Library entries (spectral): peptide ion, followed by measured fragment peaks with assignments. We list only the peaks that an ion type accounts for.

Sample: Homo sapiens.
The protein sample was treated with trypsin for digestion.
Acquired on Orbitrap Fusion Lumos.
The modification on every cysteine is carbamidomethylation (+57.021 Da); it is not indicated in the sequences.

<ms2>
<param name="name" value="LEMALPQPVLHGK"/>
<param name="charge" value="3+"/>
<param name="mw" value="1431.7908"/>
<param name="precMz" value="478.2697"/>
<moz>129.102 147.112 157.133 169.133 175.089 185.127 197.128 198.123 203.084 204.134 215.138 226.118 243.133 251.148 261.089 314.116 316.168 325.701 332.127 341.192 374.174 427.197 438.256 445.211 447.272 454.276 530.301 553.350 558.295 650.397 761.426 875.507</moz>
<intensity>7 6 14 6 12 13 9 11 18 10 40 42 37 7 5 8 11 8 15 32 11 5 14 22 12 18 11 8 16 100 12 42</intensity>
<ion>"y1-H2O" "y1" "AL-CO internal" "PV-CO internal" "MA-CO internal" "AL internal" "PV internal" "PQ-CO internal" "MA internal" "y2" "a2" "PQ internal" "b2" "LH internal" "EM internal" "EMA-H2O internal" "MAL internal" "y6²⁺" "EMA internal" "y3" "b3" "b4-H2O" "y8²⁺" "b4" "PVLH internal" "y4" "a5" "y5" "b5" "y6" "y7-NH3" "y8"</ion>
</ms2>
Conf.: 0.99

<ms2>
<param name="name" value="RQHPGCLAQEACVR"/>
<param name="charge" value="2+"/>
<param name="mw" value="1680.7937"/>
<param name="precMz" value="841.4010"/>
<moz>157.107 175.118 268.138 285.166 394.229 405.196 417.194 422.225 505.255 524.761 589.284 699.331 754.353 832.388 832.888 1149.556 1160.523 1163.517 1177.542 1260.575 1397.636 1479.693 1507.683 1525.690 1526.707</moz>
<intensity>12 28 15 10 11 8 5 27 20 6 11 8 7 9 100 11 6 8 22 49 19 9 8 10 14</intensity>
<ion>"y1-H2O" "y1" "b2-NH3" "b2" "a3" "b3-NH3" "y7²⁺" "b3" "y4" "b9²⁺" "b10²⁺" "y12²⁺" "b13²⁺" "parent-H2O²⁺" "parent-NH3²⁺" "a10" "b10-NH3" "y10" "b10" "y11" "y12" "a13" "b13" "y13" "y13 isotope"</ion>
</ms2>
Conf.: 0.99

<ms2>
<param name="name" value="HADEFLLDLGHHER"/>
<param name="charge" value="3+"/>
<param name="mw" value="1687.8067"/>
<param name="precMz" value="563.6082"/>
<moz>175.118 209.103 289.643 316.112 318.154 374.696 392.148 432.213 441.221 453.173 578.281 600.244 635.302 713.328 748.385 776.384 863.413 941.433 976.492</moz>
<intensity>64 55 39 18 27 57 18 19 59 30 40 98 88 100 51 25 100 51 57</intensity>
<ion>"y1" "b2" "y4²⁺" "ADE internal" "y5²⁺" "y6²⁺" "DEF internal" "y7²⁺" "y3" "b4" "y4" "b5" "y5" "b6" "y6" "y13²⁺" "y7" "b8" "y8"</ion>
</ms2>
Conf.: 0.99

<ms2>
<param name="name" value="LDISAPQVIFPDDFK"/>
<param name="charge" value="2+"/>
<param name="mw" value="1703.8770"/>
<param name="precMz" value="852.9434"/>
<moz>201.122 226.117 229.118 294.180 325.186 342.199 387.186 409.204 438.270 621.286 768.357 881.427 980.500 1205.611</moz>
<intensity>22 37 44 17 45 13 23 18 21 100 70 26 15 76</intensity>
<ion>"a2" "PQ internal" "b2" "y2" "PQV internal" "b3" "DISA internal" "y3" "PQVI internal" "y5" "y6" "y7" "y8" "y10"</ion>
</ms2>
Conf.: 0.99